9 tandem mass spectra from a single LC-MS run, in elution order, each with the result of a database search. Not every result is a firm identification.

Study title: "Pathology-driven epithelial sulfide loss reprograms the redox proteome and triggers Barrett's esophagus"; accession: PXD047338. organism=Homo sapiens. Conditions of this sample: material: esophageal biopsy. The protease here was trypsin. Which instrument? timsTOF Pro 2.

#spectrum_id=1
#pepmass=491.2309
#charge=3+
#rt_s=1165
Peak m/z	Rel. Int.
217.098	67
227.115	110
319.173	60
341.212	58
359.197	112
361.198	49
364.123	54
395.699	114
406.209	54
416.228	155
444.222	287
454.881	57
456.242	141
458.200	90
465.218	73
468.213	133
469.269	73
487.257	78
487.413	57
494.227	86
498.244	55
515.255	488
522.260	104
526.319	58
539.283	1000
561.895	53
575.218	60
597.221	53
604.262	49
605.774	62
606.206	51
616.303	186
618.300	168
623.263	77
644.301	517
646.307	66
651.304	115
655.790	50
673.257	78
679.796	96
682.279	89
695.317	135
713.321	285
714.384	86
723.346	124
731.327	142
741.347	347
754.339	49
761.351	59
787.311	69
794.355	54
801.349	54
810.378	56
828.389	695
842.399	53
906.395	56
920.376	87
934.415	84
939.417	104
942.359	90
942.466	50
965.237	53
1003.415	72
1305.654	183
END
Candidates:
* SRAEAESW(+15.99)YQTK (confidence 40%)
Fragment annotation:
539.283,y4+
741.347,y5+ +W(+15.99)
828.389,y6+ +S
444.222,b4+
515.255,b5+ +A
644.301,b6+ +E
731.327,b7+ +S
359.197,y3-NH3+
522.260,y4-NH3+
723.346,y5-H2O+
810.378,y6-H2O+
939.417,y7-H2O+
605.774,y10-H2O++
227.115,b2-NH3+
713.321,b7-H2O+
458.200,b8-H2O++
604.262,b10-NH3++
416.228,a4+
616.303,a6+

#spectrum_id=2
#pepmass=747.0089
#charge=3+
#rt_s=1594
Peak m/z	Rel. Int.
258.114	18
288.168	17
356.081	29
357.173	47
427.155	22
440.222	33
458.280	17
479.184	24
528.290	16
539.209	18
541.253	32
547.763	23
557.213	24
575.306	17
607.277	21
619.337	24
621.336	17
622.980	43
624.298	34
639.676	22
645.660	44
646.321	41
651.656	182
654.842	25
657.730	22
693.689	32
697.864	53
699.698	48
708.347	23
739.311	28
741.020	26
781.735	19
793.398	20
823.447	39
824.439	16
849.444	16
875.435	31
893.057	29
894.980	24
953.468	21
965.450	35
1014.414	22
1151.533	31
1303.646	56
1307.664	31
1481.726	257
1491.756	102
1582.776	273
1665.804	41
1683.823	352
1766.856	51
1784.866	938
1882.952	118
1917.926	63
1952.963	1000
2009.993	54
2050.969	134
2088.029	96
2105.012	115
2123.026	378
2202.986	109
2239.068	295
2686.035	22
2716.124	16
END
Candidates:
* S(+79.97)TSVTTTSSASVTTTSNASGRR (confidence 55%)
* ST(+79.97)SVTTTSSASVTTTSNASGRR (confidence 20%)
* STS(+79.97)VTTTSSASVTTTSNASGRR (confidence 15%)
Localization is not certain.
Fragment annotation (first sequence):
575.306,y11++
1307.664,y13+ +AS
1481.726,y15+ +SS
1582.776,y16+ +T
1683.823,y17+ +T
1784.866,y18+ +T
356.081,b3+ +S(+79.97)TS
1665.804,y17-H2O+
1766.856,y18-H2O+
1952.963,y20-H2O+
357.173,b4-H3PO4+

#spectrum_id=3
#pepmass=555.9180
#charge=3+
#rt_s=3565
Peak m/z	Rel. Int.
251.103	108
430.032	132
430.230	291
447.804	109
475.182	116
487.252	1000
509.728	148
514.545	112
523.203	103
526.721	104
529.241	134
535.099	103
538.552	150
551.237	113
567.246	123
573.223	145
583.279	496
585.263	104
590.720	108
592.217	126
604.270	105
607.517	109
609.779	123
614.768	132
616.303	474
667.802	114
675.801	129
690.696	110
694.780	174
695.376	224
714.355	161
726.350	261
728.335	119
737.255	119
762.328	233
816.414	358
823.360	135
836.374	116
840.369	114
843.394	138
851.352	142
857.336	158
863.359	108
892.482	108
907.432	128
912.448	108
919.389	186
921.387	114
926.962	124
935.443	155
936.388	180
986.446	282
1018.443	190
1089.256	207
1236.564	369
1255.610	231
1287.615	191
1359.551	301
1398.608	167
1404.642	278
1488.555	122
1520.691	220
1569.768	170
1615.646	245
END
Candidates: no peptide assigned

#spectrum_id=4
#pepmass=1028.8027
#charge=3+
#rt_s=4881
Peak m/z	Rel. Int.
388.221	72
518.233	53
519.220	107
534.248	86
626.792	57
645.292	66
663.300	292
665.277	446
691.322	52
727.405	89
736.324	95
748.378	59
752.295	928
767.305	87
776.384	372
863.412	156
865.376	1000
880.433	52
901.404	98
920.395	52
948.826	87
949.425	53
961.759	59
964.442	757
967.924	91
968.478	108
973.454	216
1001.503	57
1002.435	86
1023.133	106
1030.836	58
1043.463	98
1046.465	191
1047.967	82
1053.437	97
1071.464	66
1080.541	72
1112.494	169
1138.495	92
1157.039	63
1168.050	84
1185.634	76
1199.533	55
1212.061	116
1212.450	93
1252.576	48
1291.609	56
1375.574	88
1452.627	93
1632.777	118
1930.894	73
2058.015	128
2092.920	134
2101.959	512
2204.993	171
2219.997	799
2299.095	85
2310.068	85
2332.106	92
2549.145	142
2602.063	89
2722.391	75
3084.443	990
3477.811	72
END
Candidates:
* TLYEMELSQMQSHASDT(-18.01)SVVLSM(+15.99)DNNR (confidence 5%)
* TLYEMELSQMQSHASD(-18.01)TSVVLSM(+15.99)DNNR (confidence 5%)
* TLYEMELSQMQS(-18.01)HASDTSVVLSM(+15.99)DNNR (confidence 5%)
* TLYEMELS(-18.01)QMQSHASDTSVVLSM(+15.99)DNNR (confidence 5%)
Localization is not certain.
Fragment annotation (first sequence):
518.233,y4+
665.277,y5+ +M(+15.99)
752.295,y6+ +S
865.376,y7+ +L
964.442,y8+ +V
2204.993,y20+
967.924,b17++
2219.997,b20+ +SVV
949.425,b8-H2O+
1002.435,b18-H2O++
2549.145,b23-H2O+
1023.133,precursor-NH3+++

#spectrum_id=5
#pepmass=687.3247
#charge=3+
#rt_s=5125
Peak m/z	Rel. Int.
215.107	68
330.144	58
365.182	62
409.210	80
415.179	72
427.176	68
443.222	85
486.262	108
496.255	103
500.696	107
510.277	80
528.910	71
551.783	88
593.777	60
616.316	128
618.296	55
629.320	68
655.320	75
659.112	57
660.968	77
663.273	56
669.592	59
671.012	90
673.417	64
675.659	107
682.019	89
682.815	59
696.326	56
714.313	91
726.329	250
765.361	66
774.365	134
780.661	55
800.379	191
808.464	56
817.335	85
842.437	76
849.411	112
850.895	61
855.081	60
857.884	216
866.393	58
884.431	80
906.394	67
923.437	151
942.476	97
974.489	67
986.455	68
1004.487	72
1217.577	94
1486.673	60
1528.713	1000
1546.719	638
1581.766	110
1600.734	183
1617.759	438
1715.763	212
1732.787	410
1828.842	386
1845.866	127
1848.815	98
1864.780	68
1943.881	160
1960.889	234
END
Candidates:
* VDIDAPDVDVHGPDW(+31.99)HLK (confidence 35%)
Fragment annotation:
884.431,y7+
618.296,y10++ +DVH
1546.719,y13+ +PDV
1617.759,y14+ +A
1732.787,y15+ +D
1845.866,y16+ +I
923.437,y16++
1960.889,y17+ +D
726.329,b7+
1217.577,y10-H2O+
1528.713,y13-H2O+
765.361,y13-NH3++
1600.734,y14-NH3+
800.379,y14-H2O++
1715.763,y15-NH3+
857.884,y15-H2O++
1828.842,y16-NH3+
1943.881,y17-NH3+
714.313,b14-H2O++
415.179,internal-DIDA

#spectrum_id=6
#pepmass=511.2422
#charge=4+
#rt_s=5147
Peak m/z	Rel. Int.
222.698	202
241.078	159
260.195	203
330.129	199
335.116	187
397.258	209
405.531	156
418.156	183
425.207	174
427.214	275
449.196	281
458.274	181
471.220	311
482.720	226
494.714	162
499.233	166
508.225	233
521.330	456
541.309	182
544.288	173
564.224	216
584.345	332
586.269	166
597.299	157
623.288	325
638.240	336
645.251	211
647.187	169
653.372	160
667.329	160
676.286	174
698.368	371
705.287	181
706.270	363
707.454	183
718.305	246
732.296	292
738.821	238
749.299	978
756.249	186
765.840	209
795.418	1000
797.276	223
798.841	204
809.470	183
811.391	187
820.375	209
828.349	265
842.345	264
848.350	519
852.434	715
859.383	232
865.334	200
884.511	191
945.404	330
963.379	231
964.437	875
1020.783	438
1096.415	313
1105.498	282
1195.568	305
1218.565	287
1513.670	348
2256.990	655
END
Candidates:
* VDINAPDVDVQGPDWHLK, carrying an aluminium ion in place of three protons (+23.958 Da) at an undetermined site (confidence 40%)
Fragment annotation:
260.195,y2+ +LK
397.258,y3+ +H
698.368,y5+ +DW
795.418,y6+ +P
852.434,y7+ +G
1218.565,y10+ +D(+23.96)VQ
425.207,b4-NH3+
945.404,b9-H2O+

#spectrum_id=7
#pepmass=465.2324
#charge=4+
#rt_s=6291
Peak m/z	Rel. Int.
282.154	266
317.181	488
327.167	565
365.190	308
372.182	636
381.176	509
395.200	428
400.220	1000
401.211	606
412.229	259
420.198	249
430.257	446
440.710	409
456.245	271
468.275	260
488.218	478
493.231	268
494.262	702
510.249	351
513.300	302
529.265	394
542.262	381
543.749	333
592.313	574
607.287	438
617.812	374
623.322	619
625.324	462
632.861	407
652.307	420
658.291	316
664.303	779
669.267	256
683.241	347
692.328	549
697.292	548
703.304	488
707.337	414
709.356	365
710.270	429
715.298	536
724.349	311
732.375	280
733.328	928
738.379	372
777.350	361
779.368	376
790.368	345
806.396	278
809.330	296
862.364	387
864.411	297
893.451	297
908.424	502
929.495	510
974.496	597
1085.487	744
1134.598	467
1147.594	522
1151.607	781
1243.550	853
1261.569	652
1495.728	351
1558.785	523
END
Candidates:
* TLQGLEIELQSQLSM(+15.99)K + an aluminium ion in place of three protons (+23.958 Da) (site open) (confidence 20%)
* TIQGLEIELQSQLSM(+15.99)K + an aluminium ion in place of three protons (+23.958 Da) (site open) (confidence 20%)
Mass alone cannot separate the I and L versions.
Fragment annotation (first sequence):
381.176,y3+ +SM(+15.99)K
494.262,y4+ +L
709.356,y6+ +SQ
400.220,b4+
513.300,b5+ +L
908.424,b8+ +E(+23.96)IE
317.181,y3-CH4SO+
692.328,y6-NH3+
664.303,y11-H2O++

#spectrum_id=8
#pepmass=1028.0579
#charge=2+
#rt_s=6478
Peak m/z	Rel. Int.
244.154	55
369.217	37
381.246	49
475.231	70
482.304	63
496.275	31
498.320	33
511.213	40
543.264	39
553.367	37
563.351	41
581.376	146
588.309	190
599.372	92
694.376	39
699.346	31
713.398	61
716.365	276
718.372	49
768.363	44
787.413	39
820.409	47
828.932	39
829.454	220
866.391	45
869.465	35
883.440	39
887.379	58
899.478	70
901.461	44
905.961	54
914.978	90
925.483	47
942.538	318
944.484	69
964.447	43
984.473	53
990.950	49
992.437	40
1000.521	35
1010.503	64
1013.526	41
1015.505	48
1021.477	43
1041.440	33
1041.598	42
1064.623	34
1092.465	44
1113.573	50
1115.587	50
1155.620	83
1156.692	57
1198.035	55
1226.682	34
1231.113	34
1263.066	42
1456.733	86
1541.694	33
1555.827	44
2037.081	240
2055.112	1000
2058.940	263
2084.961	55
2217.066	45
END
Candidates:
* ILTATVDN(+0.98)ANVLLQIDNAR (confidence 75%)
* ILTATVDNAN(+0.98)VLLQIDNAR (confidence 15%)
Localization is not certain.
Fragment annotation (first sequence):
475.231,y4+
588.309,y5+ +I
716.365,y6+ +Q
829.454,y7+ +L
942.538,y8+ +L
1041.598,y9+ +V
1456.733,y13+
1555.827,y14+ +V
828.932,y15++ +T
914.978,y17++ +TA
599.372,b6+
1113.573,b11+
1226.682,b12+ +L
699.346,y6-NH3+
820.409,y15-NH3++
905.961,y17-H2O++
381.246,b4-H2O+
482.304,b5-H2O+
581.376,b6-H2O+
883.440,b9-NH3+
2055.112,precursor+

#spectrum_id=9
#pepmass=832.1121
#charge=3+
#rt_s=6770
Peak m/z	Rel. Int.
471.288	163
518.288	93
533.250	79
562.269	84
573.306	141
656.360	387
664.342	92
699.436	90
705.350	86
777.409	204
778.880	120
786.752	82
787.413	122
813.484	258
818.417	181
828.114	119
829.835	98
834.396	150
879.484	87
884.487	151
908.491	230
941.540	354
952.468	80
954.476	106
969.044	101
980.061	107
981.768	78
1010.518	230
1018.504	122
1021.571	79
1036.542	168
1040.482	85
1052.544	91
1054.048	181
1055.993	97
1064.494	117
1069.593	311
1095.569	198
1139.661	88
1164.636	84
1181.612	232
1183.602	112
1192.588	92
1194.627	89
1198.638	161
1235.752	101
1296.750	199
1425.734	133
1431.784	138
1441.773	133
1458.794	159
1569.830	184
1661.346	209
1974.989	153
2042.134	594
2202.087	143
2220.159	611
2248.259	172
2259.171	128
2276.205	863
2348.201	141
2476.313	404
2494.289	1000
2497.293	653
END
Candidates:
* FASFIDKVQFLEQQNKVLET(-18.01)K (confidence 55%)
* FASFIDKVQFLEQQNKVLE(-18.01)TK (confidence 30%)
Localization is not certain.
Fragment annotation (first sequence):
699.436,y6+
813.484,y7+ +N
941.540,y8+ +Q
1069.593,y9+ +Q
1198.638,y10+ +E
656.360,y11++ +L
1458.794,y12+ +F
2042.134,y17+
1021.571,y17++
2276.205,y19+ +SF
908.491,b8+
1036.542,b9+ +Q
1183.602,b10+ +F
1425.734,b12+ +LE
777.409,b13++ +Q
2348.201,b20+
1181.612,y10-NH3+
1441.773,y12-NH3+
1569.830,y13-NH3+
2259.171,y19-NH3+